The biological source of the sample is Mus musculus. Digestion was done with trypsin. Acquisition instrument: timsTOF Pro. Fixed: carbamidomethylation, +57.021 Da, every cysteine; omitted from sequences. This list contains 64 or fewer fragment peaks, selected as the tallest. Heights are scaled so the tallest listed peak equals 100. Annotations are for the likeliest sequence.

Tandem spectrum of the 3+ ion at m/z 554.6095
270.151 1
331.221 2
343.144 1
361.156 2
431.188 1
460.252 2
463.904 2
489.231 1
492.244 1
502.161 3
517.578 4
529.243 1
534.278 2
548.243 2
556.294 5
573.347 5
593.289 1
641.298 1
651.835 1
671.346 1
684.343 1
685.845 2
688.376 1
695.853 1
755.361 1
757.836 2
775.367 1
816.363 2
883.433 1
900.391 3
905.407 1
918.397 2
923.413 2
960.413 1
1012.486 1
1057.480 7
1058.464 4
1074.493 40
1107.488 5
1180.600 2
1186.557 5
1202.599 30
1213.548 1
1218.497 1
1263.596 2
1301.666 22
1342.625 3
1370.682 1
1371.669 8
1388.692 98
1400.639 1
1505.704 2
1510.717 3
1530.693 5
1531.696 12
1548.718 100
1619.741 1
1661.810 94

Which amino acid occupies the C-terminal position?
Arginine (R)

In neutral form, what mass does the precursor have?
1660.807 Da = 3 × (m/z − 1.00728).

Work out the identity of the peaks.
331.221 y2 +RR | 573.347 y4 +IE | 688.376 y5 +D | 489.231 y7^2+ +CE | 1074.493 y8 +P | 1202.599 y9 +K | 1301.666 y10 +V | 1388.692 y11 +S | 1548.718 y12 +C | 361.156 b3 +LCS | 671.346 y5-17 | 960.413 y7-17 | 1057.480 y8-17 | 529.243 y8-17^2+ | 593.289 y9-17^2+ | 1370.682 y11-18 | 1371.669 y11-17 | 685.845 y11-18^2+ | 1531.696 y12-17 | 343.144 b3-18 | 1661.810 p | 502.161 int(PCED)

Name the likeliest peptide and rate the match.
LCSVKPCEDIERR 99%

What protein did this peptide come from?
Arf-GAP with coiled-coil, ANK repeat and PH domain-containing protein (Acap3, Q6NXL5), residues 317 to 329.

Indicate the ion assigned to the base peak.
At m/z 1548.718: y12, corresponding to the last 12 residues (CSVKPCEDIERR), charge 1+.

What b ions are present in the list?
b3.

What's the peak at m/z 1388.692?
Ion y11 is the peak at m/z 1388.692: the last 11 residues (SVKPCEDIERR), charge 1+.